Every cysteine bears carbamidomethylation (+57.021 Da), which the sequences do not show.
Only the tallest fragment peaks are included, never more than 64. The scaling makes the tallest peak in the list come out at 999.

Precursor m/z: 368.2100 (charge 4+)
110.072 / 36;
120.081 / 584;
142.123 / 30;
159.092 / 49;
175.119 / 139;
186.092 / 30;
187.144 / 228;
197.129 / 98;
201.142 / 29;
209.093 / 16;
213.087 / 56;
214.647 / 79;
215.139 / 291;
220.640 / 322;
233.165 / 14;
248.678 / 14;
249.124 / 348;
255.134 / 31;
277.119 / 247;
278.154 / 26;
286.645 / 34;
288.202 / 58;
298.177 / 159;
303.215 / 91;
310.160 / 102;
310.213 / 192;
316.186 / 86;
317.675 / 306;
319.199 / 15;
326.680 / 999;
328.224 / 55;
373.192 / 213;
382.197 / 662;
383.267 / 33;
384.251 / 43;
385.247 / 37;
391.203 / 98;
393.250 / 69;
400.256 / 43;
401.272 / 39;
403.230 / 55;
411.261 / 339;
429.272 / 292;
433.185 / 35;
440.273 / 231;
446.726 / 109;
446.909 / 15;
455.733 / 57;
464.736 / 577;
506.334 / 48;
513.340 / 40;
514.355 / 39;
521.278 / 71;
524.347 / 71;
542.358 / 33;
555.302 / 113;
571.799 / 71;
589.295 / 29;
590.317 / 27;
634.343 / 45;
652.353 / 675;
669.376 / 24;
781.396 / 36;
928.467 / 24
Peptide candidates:
1. ITLTLFEPDHKR, 99%
Mods: none; Elemental formula: C67H108N18O19; Calculated mass: 1468.8038 Da; Matched intensity: 86%; Bonds covered: 10 of 11; Protein match: Ubinuclein-1 (UBN1, Q9NPG3); Position in protein: 47-58; Order not shown by the fragments: I1-T2
Annotated peaks:
175.119 → y1
303.215 → y2
440.273 → y3
220.640 → y3²⁺
555.302 → y4
278.154 → y4²⁺
652.353 → y5
326.680 → y5²⁺
781.396 → y6
391.203 → y6²⁺
928.467 → y7
464.736 → y7²⁺
310.160 → y7³⁺
521.278 → y8²⁺
571.799 → y9²⁺
215.139 → b2
328.224 → b3
429.272 → b4
542.358 → b5
634.343 → y5-H2O
317.675 → y5-H2O²⁺
382.197 → y6-H2O²⁺
455.733 → y7-H2O²⁺
197.129 → b2-H2O
310.213 → b3-H2O
411.261 → b4-H2O
524.347 → b5-H2O
187.144 → a2
213.087 → PD internal
249.124 → FE-CO internal
277.119 → FE internal
298.177 → TLT-H2O internal
316.186 → TLT internal
110.072 → imm(H)
120.081 → imm(F)

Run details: Material from Homo sapiens was analysed. Protein cleavage by trypsin. Ion dissociation was performed by HCD.